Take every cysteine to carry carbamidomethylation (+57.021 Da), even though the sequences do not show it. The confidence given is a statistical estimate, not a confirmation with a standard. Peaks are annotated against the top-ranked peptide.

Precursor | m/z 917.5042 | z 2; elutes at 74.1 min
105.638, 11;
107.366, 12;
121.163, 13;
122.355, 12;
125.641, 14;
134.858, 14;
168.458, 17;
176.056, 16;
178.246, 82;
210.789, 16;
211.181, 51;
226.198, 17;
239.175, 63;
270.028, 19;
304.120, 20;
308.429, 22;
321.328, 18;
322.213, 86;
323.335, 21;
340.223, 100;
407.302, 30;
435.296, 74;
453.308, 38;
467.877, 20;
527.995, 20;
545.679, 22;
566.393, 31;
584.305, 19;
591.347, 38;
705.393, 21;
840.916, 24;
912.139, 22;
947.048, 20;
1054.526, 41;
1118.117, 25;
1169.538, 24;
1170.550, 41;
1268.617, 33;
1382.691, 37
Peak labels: 591.347 [y5], 705.393 [y6 +N], 1054.526 [y9 +FSD], 1169.538 [y10 +D], 1268.617 [y11 +V], 239.175 [b2 +(+26.02)-VL], 340.223 [b3 +T], 453.308 [b4 +I], 566.393 [b5 +L], 322.213 [b3-H2O], 435.296 [b4-H2O], 211.181 [a2]
Candidate: (+26.02)-VLTILVDFSDNPFTVK, fairly confident
PTMs: an acetaldehyde adduct on the N-terminus; Monoisotopic mass: 1832.9924 Da; Explained intensity: 50%; Backbone bonds with an ion: 8 of 15; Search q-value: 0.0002; Order taken from the database: V1-L2, F8-D10, P12-K16

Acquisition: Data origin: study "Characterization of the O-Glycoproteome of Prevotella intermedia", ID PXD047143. The sample material stems from Prevotella intermedia ATCC 25611 = DSM 20706. Recorded for this sample: strain: ATCC 25611. Proteolytic enzyme: trypsin. The mass spectrometer used for acquisition was Orbitrap Fusion Lumos.